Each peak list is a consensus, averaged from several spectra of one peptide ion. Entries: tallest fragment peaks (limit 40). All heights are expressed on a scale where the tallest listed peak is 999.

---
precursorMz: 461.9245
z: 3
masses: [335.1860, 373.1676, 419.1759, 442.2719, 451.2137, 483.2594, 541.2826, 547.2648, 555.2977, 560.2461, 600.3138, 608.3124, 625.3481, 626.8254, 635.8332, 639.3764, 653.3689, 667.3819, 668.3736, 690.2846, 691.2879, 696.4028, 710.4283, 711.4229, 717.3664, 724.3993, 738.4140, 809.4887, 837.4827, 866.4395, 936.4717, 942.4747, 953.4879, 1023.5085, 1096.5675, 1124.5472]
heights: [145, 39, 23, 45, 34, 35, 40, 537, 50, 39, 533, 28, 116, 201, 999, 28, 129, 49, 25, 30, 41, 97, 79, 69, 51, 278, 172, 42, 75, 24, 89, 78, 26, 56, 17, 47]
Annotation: y3 +STK at 335.1860, y5 +PD at 547.2648, y7 +AV at 717.3664, y9 +PQ at 942.4747, y11^2 +TR at 600.3138, y12^2 +A at 635.8332, b4 at 442.2719, b6 +PQ at 667.3819, b7 +A at 738.4140, b8 +V at 837.4827, y10-NH3^2 at 541.2826, y12-H2O^2 at 626.8254, a6 at 639.3764, a7 at 710.4283, a8 at 809.4887, internal TRPQ at 483.2594, b6+i at 668.3736, a7+i at 711.4229
First choice: LATRPQAVPDSTK (confidence 0.99)
Formula: C59H102N18O20 | Calculated monoisotopic mass: 1382.7518 Da | Intensity explained: 73% | Bonds covered: 7 of 12 | Residues the ladder does not order: T3-R4, P5-Q6, P9-D10, S11-K13

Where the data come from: Organism(s): Zea mays. Fragmentation was done with CID.